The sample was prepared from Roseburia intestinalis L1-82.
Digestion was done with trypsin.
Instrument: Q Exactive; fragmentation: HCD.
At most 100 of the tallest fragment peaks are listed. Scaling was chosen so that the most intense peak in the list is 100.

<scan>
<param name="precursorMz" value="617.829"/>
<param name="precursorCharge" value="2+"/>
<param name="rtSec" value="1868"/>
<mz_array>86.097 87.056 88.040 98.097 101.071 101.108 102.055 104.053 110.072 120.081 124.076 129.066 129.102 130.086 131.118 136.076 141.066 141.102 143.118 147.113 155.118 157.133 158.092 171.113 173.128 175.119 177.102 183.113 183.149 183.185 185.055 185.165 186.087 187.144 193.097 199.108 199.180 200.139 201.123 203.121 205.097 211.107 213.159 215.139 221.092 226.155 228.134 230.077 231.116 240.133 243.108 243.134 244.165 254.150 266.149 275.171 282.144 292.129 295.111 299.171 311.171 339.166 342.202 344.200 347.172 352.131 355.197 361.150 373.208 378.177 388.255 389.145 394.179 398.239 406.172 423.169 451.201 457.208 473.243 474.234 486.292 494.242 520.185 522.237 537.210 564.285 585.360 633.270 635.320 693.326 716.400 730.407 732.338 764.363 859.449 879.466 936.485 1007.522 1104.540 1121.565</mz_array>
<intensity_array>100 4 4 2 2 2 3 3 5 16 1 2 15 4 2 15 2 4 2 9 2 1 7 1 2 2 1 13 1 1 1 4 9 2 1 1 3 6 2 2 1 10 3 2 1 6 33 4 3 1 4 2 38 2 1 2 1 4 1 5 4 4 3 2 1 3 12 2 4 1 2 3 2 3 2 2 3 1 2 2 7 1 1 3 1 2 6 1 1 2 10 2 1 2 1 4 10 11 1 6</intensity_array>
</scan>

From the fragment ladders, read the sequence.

The precursor ion at m/z 617.829 carries charge 2+, so its neutral mass is 1233.643 Da.

y ions: C-terminus first, starting mass water plus a proton (19.018):
y1 147.113: +128.095 = K
y2 244.165: +97.052 = P
y3 373.208: +129.043 = E
y4 486.292: +113.084 = L/I
y5 585.360: +99.068 = V
y6 716.400: +131.040 = M
y7 879.466: +163.066 = Y
y8 936.485: +57.019 = G
y9 1007.522: +71.037 = A
y10 1121.565: +114.043 = N
Beyond the last y ion, up to the whole peptide (MH+): 113.09 = L/I

Take a proton (1.007) as the start and read the b series from the N-terminus:
b2 228.134: +227.127 = perhaps A + R, or L/I + N, or Q + V (order unknown)
b3 299.171: +71.037 = A

The peptide comes out as INAGYMVLEPK, calculated mass 1233.643 Da. The ladders do not distinguish L from I.

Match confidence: secure
Peak assignments:
m/z 147.113: y1
m/z 244.165: y2
m/z 373.208: y3
m/z 486.292: y4
m/z 585.360: y5
m/z 716.400: y6
m/z 879.466: y7
m/z 936.485: y8
m/z 1007.522: y9
m/z 1121.565: y10
m/z 228.134: b2
m/z 299.171: b3
m/z 129.102: y1-H2O
m/z 130.086: y1-NH3
m/z 226.155: y2-H2O
m/z 355.197: y3-H2O
m/z 1104.540: y10-NH3
m/z 211.107: b2-NH3
m/z 282.144: b3-NH3
m/z 339.166: b4-NH3
m/z 633.270: b6-NH3
m/z 732.338: b7-NH3
m/z 200.139: a2
m/z 101.071: int AG-CO
m/z 129.066: int AG
m/z 158.092: int NA-CO
m/z 185.165: int VL-CO
m/z 186.087: int NA
m/z 193.097: int GY-CO
m/z 203.121: int MV-CO
m/z 213.159: int VL
m/z 215.139: int LE-CO
m/z 221.092: int GY
m/z 231.116: int MV
m/z 243.108: int NAG
m/z 243.134: int LE
m/z 292.129: int AGY
m/z 295.111: int YM
m/z 342.202: int VLE
m/z 344.200: int MVL
m/z 352.131: int GYM
m/z 394.179: int YMV
m/z 406.172: int NAGY
m/z 423.169: int AGYM
m/z 451.201: int GYMV
m/z 473.243: int MVLE
m/z 86.097: imm. L/I
m/z 87.056: imm. N
m/z 101.108: imm. K
m/z 102.055: imm. E
m/z 104.053: imm. M
m/z 136.076: imm. Y